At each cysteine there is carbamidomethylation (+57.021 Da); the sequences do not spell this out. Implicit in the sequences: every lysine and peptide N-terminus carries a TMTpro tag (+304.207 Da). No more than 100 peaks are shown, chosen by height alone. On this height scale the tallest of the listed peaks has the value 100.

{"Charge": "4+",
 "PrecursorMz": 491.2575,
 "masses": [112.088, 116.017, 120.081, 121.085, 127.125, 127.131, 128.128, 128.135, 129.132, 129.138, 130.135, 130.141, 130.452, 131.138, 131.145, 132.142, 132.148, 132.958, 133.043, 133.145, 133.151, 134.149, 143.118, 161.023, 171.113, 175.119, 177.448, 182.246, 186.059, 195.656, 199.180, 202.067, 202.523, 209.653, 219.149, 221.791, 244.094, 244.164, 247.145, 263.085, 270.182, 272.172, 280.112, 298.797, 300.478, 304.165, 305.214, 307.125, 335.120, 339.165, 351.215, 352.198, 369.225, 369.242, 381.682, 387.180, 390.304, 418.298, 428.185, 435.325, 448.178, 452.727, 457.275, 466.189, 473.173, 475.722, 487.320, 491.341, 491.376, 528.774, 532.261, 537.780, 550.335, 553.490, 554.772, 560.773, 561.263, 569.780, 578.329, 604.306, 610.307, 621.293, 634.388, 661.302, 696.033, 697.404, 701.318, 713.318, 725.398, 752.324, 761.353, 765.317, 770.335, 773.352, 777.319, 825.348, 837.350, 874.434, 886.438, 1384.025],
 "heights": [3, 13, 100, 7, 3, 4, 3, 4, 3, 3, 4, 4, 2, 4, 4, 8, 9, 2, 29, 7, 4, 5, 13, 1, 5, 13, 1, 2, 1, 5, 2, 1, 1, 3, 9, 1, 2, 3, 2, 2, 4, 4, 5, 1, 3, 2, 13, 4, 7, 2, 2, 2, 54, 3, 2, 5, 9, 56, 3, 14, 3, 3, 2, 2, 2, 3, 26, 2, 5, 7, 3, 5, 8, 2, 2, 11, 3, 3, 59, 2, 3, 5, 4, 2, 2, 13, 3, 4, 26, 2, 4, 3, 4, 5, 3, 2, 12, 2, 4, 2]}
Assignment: LCFVGLISM[Oxidation]IDPPR with an aluminium ion in place of three protons (+23.958 Da) (unlocalised) [good]
Peak identities: 120.08 -> immonium F, 578.33 -> b2, 418.30 -> b1, 369.23 -> y3, 133.04 -> immonium C(cam), 725.40 -> b3, 305.21 -> tag ion, 697.40 -> a3, 143.12 -> GL-CO internal, 175.12 -> y1, 837.35 -> y7-H2O, 560.77 -> y10-H2O++, 132.15 -> tag reporter, 219.15 -> FV-CO internal, 390.30 -> a1, 550.34 -> a2, 132.14 -> tag reporter, 133.15 -> tag reporter, 121.09 -> immonium F isotope, 537.78 -> y10-CH4SO++, 134.15 -> tag reporter, 171.11 -> GL internal, 621.29 -> y5, 131.14 -> tag reporter, 272.17 -> y2, 133.15 -> tag reporter, 270.18 -> VGL internal, 127.13 -> tag reporter, 130.14 -> tag reporter, 130.14 -> tag reporter, 128.14 -> tag reporter, 131.15 -> tag reporter, 112.09 -> immonium R-NH3, 428.19 -> y7++, 129.13 -> tag reporter, 569.78 -> y10++, 561.26 -> y10-NH3++, 127.13 -> tag reporter, 475.72 -> y8-H2O++, 128.13 -> tag reporter, 610.31 -> y11-H2O++, 129.14 -> tag reporter, 532.26 -> y9-H2O++, 304.17 -> FVG internal, 352.20 -> y3-NH3, 351.22 -> y3-H2O, 247.15 -> FV internal

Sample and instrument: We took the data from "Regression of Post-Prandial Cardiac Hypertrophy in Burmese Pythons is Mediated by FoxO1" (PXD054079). Species of origin: Python bivittatus. Conditions of this sample: material: heart ventricle tissue; mixed: pooled feeding timepoints (TMT multiplex). The proteins had been digested by trypsin. Measurements were performed with Q Exactive HF-X as the instrument. These are deconvoluted peaks, so an ion of higher charge, the precursor included, can appear at its 1+ m/z.